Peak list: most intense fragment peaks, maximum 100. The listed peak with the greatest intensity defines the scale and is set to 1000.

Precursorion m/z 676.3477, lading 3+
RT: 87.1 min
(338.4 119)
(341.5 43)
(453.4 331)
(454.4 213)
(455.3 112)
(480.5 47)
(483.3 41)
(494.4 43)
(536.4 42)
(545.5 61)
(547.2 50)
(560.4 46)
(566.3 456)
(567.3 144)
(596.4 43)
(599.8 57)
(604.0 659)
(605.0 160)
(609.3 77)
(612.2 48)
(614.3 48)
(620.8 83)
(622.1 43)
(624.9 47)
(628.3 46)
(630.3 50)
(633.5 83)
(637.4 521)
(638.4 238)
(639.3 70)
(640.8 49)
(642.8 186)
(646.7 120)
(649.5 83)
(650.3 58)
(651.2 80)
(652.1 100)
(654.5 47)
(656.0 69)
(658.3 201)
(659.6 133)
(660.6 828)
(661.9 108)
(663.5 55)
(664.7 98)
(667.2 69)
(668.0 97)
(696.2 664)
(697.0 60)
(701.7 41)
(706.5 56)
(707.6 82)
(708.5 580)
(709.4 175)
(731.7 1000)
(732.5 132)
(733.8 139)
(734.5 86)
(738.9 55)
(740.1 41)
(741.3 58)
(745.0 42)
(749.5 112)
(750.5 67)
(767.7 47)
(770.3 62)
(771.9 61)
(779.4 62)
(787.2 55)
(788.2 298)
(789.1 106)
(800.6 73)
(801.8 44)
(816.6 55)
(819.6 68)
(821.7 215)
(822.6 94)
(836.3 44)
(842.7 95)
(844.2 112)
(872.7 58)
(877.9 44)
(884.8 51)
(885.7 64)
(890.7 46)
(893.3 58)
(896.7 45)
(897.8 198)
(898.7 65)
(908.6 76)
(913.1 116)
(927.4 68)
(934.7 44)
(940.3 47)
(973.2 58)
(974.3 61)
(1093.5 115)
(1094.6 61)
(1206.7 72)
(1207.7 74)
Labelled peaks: 338.4: y2 +YR, 453.4: y3 +D, 566.3: y4 +L, 637.4: y5 +A, 708.5: y6 +A, 821.7: y7 +L, 934.7: y8 +L, 596.4: y10^2 +EQ, 844.2: y14^2, 341.5: b4, 749.5: b7 +C(+57.02)TF, 1093.5: b10 +SEQ, 1206.7: b11 +L, 604.0: b11^2, 660.6: b12^2 +L, 696.2: b13^2 +A, 731.7: b14^2 +A, 788.2: b15^2 +L, 567.3: y4 13C, 638.4: y5 13C, 709.4: y6 13C, 750.5: b7 13C, 822.6: y7 13C, 1094.6: b10 13C
Peptide: VAAVC(+57.02)TFSEQLLAALDYR - 0.99
Elemental formula: C90H143N23O28S
Calculated mass: 2026.0194 Da
Share of listed intensity explained: 55%
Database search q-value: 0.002
From protein: Phosphatidylinositol 3,4,5-trisphosphate-dependent Rac exchanger 1 protein (Prex1, Q69ZK0)
Protein positions: 1323-1340
Order not fixed by the main ion series: V1-V4, C5-F7, E9-Q10, Y17-R18

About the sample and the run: The sample is from Mus musculus. Recorded for this sample: run type: fraction series; material: brain; extract: whole proteome, in-gel tryptic digest; fraction: 3. Proteins were proteolysed with trypsin. The peptide ions were fragmented by CID; the mass spectrometer was LTQ Orbitrap. Fragment tolerance: 0.5 m/z.